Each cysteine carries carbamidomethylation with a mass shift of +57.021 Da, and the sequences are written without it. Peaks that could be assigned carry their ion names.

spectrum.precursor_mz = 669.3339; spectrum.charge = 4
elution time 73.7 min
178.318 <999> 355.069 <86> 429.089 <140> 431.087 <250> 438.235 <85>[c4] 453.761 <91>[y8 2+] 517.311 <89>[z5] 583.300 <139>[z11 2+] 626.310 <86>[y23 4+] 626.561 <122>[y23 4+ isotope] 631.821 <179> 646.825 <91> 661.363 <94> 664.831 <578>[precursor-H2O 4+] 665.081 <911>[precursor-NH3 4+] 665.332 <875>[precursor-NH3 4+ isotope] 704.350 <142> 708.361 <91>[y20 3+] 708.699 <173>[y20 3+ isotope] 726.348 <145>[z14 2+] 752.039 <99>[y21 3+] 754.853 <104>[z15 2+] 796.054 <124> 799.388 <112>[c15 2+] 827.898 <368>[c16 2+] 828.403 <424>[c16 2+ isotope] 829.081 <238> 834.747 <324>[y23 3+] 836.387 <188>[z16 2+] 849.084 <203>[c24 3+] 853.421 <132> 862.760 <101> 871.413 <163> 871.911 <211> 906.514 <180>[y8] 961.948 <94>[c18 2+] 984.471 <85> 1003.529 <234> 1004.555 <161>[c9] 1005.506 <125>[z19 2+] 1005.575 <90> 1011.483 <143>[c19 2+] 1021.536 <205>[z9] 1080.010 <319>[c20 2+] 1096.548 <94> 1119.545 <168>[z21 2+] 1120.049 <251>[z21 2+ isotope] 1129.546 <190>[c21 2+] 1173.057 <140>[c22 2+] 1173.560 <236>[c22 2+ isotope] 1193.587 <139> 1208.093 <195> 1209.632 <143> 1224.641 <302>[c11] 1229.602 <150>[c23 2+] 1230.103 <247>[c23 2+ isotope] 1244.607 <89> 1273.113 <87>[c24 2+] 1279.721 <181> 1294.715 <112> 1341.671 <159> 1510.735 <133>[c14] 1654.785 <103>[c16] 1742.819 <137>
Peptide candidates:
  TATFMPKPLYGDNGSGMHVHVSISK, 99%
Chemical formula: C118H184N32O35S2
Monoisotopic mass: 2673.3043 Da
Intensity explained: 65%
Bond coverage: 18 of 24
Neutral mass: 2673.306 Da

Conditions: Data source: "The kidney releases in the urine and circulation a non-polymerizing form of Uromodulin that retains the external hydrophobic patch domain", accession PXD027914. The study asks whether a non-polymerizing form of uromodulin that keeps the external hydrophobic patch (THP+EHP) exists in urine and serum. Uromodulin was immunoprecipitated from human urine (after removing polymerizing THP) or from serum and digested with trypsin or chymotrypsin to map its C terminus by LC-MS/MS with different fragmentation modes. Sample conditions: organism: Homo sapiens; method: Orbitrap Fusion Lumos, trypsin digest, EThcD. The proteins were cleaved with trypsin. The experiment used EThcD for fragmentation.